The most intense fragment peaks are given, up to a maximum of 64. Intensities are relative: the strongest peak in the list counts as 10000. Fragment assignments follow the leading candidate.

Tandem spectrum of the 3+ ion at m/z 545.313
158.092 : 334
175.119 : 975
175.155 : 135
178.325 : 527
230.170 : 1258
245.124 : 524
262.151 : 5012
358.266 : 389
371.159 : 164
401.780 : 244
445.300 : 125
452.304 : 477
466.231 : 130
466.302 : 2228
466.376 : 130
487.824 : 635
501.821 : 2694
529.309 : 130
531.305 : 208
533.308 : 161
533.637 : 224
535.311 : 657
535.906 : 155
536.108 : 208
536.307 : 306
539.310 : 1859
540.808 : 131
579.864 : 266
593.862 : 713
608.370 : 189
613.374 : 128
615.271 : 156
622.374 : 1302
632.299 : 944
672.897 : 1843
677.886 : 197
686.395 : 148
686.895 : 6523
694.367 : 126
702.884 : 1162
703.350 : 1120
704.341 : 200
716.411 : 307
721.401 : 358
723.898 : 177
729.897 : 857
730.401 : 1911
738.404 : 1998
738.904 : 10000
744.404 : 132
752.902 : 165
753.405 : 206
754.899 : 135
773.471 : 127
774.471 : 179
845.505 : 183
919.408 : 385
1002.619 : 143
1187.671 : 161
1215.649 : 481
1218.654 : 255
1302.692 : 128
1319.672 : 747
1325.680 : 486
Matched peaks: y1 = 175.119, y2 = 262.151, y6 = 632.299, y9 = 919.408, b1 = 358.266, b3^2 = 401.780, b4^2 = 466.302, b5^2 = 501.821, b7^2 = 593.862, b8^2 = 622.374, b9^2 = 686.895, y1-17 = 158.092, y2-17 = 245.124, y6-17 = 615.271, b8-18^2 = 613.374, b9-18^2 = 677.886, b10-18^2 = 721.401, parent-18^3 = 539.310, PSGE internal = 371.159, K[+229.1629]S internal = 445.300, intact tag = 230.170
Sequence: [+229.1629]-KK[+229.1629]SEAPSGESR
Posterior probability: 95%
Modified residues: a TMT 6/10/11-plex tag on the N-terminus and a TMT 6/10/11-plex tag on K2 | Elemental formula: C63[13C]8H122N18[15N]2O23 | Order not shown by the fragments: P6-S7

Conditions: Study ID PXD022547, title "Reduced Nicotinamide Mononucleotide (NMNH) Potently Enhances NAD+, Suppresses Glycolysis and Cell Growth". Origin (species): Homo sapiens. Experimental condition: material: cultured cells. Cleavage enzyme: trypsin. MS/MS on Orbitrap Fusion Lumos, fragmentation by HCD.